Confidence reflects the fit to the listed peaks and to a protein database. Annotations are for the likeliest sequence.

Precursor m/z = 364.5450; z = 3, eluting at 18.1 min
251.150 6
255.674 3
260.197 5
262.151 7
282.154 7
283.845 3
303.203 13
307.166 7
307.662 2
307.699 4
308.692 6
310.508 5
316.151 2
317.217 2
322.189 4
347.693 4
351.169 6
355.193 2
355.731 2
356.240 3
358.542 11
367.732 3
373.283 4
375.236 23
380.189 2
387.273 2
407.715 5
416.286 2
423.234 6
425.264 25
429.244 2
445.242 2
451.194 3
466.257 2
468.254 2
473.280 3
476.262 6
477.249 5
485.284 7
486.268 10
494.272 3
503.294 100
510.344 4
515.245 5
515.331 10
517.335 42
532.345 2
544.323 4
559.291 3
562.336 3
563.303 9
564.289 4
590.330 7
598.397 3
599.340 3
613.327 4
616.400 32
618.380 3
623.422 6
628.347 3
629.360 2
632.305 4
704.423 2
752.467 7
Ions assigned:
- 255.674: y4++
- 260.197: y2
- 283.845: y7+++
- 351.169: b6-H2O++
- 358.542: precursor-H2O+++
- 367.732: y6-H2O++
- 373.283: y3
- 407.715: b7-H2O++
- 425.264: y7++
- 451.194: b4-H2O
- 473.280: y8-H2O++
- 510.344: y4
- 623.422: y5
- 752.467: y6
Peptide call: QNPELHLIK
Confidence: 0.99
Elemental formula: C49H82N14O14
Calculated monoisotopic mass: 1090.6135 Da
Precursor mass error: -0.3 ppm
Species: Myxococcus xanthus
Measured neutral mass: 1090.613 Da

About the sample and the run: Sample: Myxococcus xanthus DK 1622. Sample details: strain: DK1622 background; material: cells. The digesting enzyme was trypsin. These are HCD spectra acquired on Orbitrap Exploris 480.